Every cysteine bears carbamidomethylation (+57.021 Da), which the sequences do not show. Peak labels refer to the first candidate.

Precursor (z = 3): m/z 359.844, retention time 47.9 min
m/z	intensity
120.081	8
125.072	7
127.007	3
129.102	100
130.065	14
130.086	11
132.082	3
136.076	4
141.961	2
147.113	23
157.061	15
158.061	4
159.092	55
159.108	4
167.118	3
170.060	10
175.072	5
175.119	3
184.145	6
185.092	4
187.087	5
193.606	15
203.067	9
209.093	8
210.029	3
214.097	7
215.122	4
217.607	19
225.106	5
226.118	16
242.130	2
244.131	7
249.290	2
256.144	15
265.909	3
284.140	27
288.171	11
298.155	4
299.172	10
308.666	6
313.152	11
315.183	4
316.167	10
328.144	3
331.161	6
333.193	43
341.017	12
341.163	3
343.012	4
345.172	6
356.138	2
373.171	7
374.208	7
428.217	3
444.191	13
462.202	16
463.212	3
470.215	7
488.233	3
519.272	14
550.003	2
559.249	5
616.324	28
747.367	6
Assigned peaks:
147.113 → y1
333.193 → y2
519.272 → y3
616.324 → y4
308.666 → y4++
747.367 → y5
203.067 → b2
331.161 → b3
462.202 → b4
559.249 → b5
373.171 → b6++
129.102 → y1-H2O
130.086 → y1-NH3
315.183 → y2-H2O
316.167 → y2-NH3
313.152 → b3-H2O
444.191 → b4-H2O
175.072 → a2
159.092 → imm(W)
Peptide: SDKMPWWK
Est. probability: 99%
Matched intensity: 54%
Source protein: Elongation factor 1 alpha (EF1a, G3GM60)
Precursor neutral mass: 1076.510 Da
Order not shown by the fragments: S1-D2

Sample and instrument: Digest: trypsin. The data come from Q Exactive HF.